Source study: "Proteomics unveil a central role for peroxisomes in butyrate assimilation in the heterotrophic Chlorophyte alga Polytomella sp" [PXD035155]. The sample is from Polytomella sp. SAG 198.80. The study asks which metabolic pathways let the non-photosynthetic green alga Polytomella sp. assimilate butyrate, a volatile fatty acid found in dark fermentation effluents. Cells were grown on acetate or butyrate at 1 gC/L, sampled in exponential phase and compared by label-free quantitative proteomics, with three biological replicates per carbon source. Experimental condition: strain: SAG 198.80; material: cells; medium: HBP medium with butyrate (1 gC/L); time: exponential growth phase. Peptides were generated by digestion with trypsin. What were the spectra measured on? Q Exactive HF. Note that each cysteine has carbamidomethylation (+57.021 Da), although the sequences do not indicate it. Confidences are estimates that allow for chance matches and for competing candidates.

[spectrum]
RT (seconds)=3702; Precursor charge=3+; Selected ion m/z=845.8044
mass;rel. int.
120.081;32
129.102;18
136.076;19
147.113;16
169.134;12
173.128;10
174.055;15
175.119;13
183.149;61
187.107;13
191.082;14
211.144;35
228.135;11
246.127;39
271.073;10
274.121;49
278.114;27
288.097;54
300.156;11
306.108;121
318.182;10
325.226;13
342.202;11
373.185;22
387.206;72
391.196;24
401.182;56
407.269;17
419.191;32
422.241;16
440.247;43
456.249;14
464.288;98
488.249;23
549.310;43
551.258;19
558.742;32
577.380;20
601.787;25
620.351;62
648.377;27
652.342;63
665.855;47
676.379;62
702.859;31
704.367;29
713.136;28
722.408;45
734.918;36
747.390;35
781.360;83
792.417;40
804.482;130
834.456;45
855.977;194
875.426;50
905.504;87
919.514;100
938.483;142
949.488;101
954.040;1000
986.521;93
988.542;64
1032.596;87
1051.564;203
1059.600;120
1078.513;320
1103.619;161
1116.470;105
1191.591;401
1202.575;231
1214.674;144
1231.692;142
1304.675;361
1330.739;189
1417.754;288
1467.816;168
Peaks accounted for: {"147.113": "y1 +K", "407.269": "y3 +FL", "464.288": "y4 +G", "577.380": "y5 +L", "919.514": "y8 +DNI", "1032.596": "y9 +L", "1231.692": "y11 +QA", "1467.816": "y13 +HV", "855.977": "y15^2+ +KD", "905.504": "y16^2+ +V", "954.040": "y17^2+ +P", "306.108": "b2 +W(diox)S", "419.191": "b3 +L", "1304.675": "b11", "129.102": "y1-H2O", "1214.674": "y11-NH3", "288.097": "b2-H2O", "401.182": "b3-H2O", "1051.564": "b9-NH3", "191.082": "a1", "278.114": "a2", "391.196": "a3", "183.149": "int(LP-CO)", "211.144": "int(LP)", "228.135": "int(VQ)", "300.156": "int(ALD)", "318.182": "int(LGF)", "440.247": "int(PVKD)", "676.379": "int(PVKDHV)", "120.081": "immonium F"}
Sequence: W(diox)SLPIPVKDHVQALDNILGFLK
Probability correct: 90%
Mods: dioxidation on W1; Elemental formula: C119H187N29O32; Calculated monoisotopic mass: 2534.3897 Da; Explained intensity: 49%; Cleavages seen: 13 of 21; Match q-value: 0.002; Protein: Probable acetate kinase (PPAR00522_LOCUS19293, A0A7S0VF08)